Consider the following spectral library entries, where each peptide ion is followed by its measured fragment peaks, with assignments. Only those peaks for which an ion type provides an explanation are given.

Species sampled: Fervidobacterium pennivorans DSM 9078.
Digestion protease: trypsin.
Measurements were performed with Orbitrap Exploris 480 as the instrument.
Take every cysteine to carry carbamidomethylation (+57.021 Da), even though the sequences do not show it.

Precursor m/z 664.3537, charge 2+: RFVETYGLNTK
120.0806 : 14 (F immonium)
129.1021 : 100 (y1-H2O)
130.0860 : 38 (y1-NH3)
136.0754 : 32 (Y immonium)
143.1177 : 7 (internal-GL-CO)
147.1127 : 76 (y1)
171.1122 : 9 (internal-GL)
216.0976 : 10 (internal-NT)
228.1341 : 6 (internal-LN)
230.1506 : 19 (y2-H2O)
248.1604 : 60 (y2)
258.1432 : 6 (y5-NH3²⁺)
285.1555 : 5 (internal-GLN)
344.1923 : 7 (y3-H2O)
345.1761 : 20 (y3-NH3)
362.2028 : 27 (y3)
427.2135 : 6 (b7²⁺)
591.3004 : 9 (b10²⁺)
633.3366 : 22 (b5)
655.3500 : 27 (prec-H2O²⁺)
655.8438 : 56 (prec-NH3²⁺)
768.3979 : 13 (a6)
796.4042 : 28 (b6)
825.4271 : 8 (a7)
853.4185 : 78 (b7)
938.5065 : 56 (a8)
966.5038 : 69 (b8)
1052.5560 : 20 (a9)
1063.5159 : 10 (b9-NH3)
1080.5454 : 65 (b9)
1153.5920 : 23 (y10-H2O)
Assignment confidence: 99%

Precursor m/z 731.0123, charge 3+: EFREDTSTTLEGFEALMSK
120.0808 : 100 (F immonium)
129.1020 : 86 (y1-H2O)
130.0861 : 17 (y1-NH3)
147.1127 : 29 (y1)
234.1462 : 24 (y2)
277.1192 : 11 (b2)
334.1424 : 11 (internal-EGF)
348.1562 : 8 (y3-NH3)
365.1852 : 37 (y3)
401.1803 : 8 (internal-RED)
405.1761 : 13 (internal-GFEA)
474.7105 : 9 (b8-H2O²⁺)
478.2676 : 12 (y4)
525.2316 : 12 (b9-H2O²⁺)
549.3039 : 21 (y5)
677.2918 : 11 (b5)
678.3392 : 19 (y6)
760.3213 : 8 (b6-H2O)
778.3450 : 20 (b6)
825.4219 : 16 (y7)
847.3622 : 16 (b7-H2O)
865.3644 : 28 (b7)
882.4376 : 82 (y8)
948.4081 : 22 (b8-H2O)
966.4279 : 15 (b8)
994.4696 : 9 (y9-NH3)
1011.4778 : 55 (y9)
1039.4716 : 12 (a9)
1049.4521 : 55 (b9-H2O)
1067.4639 : 52 (b9)
1124.5669 : 14 (y10)
1180.5396 : 15 (b10)
1366.6147 : 8 (b12)
Assignment confidence: 99%

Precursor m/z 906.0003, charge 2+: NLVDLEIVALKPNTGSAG
200.1392 : 80 (a2)
228.1342 : 87 (b2)
284.1959 : 12 (internal-IVA)
313.1509 : 9 (internal-PNT)
327.2022 : 47 (b3)
358.1609 : 15 (internal-DLE)
392.1783 : 10 (y5)
442.2281 : 37 (b4)
471.2471 : 15 (internal-DLEI)
528.2447 : 7 (internal-PNTGSA)
555.3149 : 13 (b5)
603.2725 : 100 (y7)
667.3276 : 13 (b6-NH3)
684.3553 : 36 (b6)
713.3523 : 8 (y8-H2O)
731.3688 : 69 (y8)
780.4110 : 8 (b7-NH3)
797.4421 : 20 (b7)
844.4510 : 31 (y9)
868.4872 : 7 (b17²⁺)
896.5135 : 8 (b8)
915.4879 : 56 (y10)
1014.5578 : 55 (y11)
1127.6395 : 28 (y12)
1256.6866 : 21 (y13)
1369.7793 : 8 (y14)
1484.7988 : 15 (y15)
1485.7957 : 17 (y15+i)
Assignment confidence: 99%

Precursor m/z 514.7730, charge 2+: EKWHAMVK
129.1026 : 100 (y1-H2O)
130.0868 : 14 (y1-NH3)
147.1133 : 21 (y1)
159.0919 : 3 (W immonium)
228.1700 : 1 (y2-H2O)
240.1351 : 12 (b2-H2O)
246.1823 : 5 (y2)
258.1452 : 3 (b2)
317.6591 : 1 (b5-H2O²⁺)
340.1447 : 2 (internal-HAM)
377.2257 : 3 (y3)
377.6918 : 1 (y6-NH3²⁺)
386.2036 : 2 (y6²⁺)
395.1826 : 4 (internal-WHA)
426.2146 : 1 (b3-H2O)
439.2137 : 3 (internal-HAMV)
444.2264 : 2 (b3)
448.2605 : 8 (y4)
450.2464 : 3 (y7²⁺)
505.7662 : 7 (prec-H2O²⁺)
526.2224 : 2 (internal-WHAM)
563.2743 : 2 (b4-H2O)
581.2896 : 1 (b4)
585.3199 : 8 (y5)
634.3129 : 3 (b5-H2O)
765.3513 : 4 (b6-H2O)
771.3992 : 11 (y6)
864.4219 : 2 (b7-H2O)
865.4127 : 1 (b7-NH3)
882.4313 : 1 (b7)
Assignment confidence: 99%